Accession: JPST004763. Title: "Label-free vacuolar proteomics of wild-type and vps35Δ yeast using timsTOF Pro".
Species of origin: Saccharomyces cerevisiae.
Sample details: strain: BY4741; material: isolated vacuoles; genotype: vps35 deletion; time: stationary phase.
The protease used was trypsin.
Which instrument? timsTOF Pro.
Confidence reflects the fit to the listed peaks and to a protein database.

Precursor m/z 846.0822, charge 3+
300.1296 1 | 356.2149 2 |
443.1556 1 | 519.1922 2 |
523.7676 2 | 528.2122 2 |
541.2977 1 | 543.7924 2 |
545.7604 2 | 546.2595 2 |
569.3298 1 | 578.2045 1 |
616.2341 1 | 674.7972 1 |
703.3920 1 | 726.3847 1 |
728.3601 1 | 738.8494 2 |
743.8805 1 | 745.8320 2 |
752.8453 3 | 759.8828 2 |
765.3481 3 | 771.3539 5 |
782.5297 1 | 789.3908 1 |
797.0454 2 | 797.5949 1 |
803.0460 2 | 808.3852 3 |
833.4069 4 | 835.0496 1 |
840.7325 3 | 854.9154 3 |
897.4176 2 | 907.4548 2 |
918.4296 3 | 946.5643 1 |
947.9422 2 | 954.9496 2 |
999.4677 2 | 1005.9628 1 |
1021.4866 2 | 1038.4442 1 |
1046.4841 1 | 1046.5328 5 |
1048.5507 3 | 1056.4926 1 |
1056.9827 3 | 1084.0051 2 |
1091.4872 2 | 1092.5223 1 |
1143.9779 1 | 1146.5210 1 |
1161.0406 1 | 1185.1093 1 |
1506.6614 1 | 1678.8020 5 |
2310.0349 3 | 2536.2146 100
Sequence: ILEANTTDYKPAEQMEAADAGVAK
Est. probability: 90%
Modifications: none; Explained intensity: 59%; Cleavages seen: 10 of 23; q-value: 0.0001; Precursor neutral mass: 2535.225 Da; Order not fixed by the main ion series: A4-N5, K10-E13, Q14-D19, A20-K24
Fragment matches: 356.2149: b3, 541.2977: b5, 545.7604: y11(2+), 546.2595: y11(2+) 13C, 808.3852: y23(3+), 897.4176: y17(2+), 947.9422: y18(2+), 1021.4866: b9, 1046.4841: b19(2+), 1146.5210: y22-18(2+), 1678.8020: y16, 2310.0349: y22, 2536.2146: prec